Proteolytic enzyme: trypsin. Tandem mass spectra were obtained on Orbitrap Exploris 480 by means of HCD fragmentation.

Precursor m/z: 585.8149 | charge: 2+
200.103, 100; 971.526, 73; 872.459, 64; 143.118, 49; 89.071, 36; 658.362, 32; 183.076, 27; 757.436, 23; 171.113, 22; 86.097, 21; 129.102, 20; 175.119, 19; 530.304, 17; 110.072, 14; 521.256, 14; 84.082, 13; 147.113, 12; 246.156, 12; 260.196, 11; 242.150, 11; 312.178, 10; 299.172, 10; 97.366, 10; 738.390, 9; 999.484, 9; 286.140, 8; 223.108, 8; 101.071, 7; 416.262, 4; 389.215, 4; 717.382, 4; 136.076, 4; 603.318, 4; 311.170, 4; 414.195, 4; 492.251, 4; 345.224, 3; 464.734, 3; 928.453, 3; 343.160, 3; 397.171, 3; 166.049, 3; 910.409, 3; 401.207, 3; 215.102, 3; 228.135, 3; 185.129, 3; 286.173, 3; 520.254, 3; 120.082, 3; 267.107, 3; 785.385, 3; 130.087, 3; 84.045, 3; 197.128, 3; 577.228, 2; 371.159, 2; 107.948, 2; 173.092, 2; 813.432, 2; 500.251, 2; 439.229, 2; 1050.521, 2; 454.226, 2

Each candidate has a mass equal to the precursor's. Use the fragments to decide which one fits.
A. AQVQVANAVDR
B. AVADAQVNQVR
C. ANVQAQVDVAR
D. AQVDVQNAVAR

It is D, AQVDVQNAVAR. Compare the matched b and y ions: 6 for A, 3 for B, 3 for C and 12 for D.

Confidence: 0.99
Interpreted peaks:
m/z 84.045: imm Q-17
m/z 101.071: imm Q
m/z 143.118: int AV-28
m/z 171.113: int AV
m/z 175.119: y1
m/z 183.076: b2-17
m/z 200.103: b2
m/z 215.102: int VD
m/z 228.135: int QV
m/z 242.150: int AVA
m/z 246.156: y2
m/z 299.172: b3
m/z 343.160: int QVD
m/z 345.224: y3
m/z 397.171: b4-17
m/z 414.195: b4
m/z 416.262: y4
m/z 530.304: y5
m/z 658.362: y6
m/z 757.436: y7
m/z 872.459: y8
m/z 971.526: y9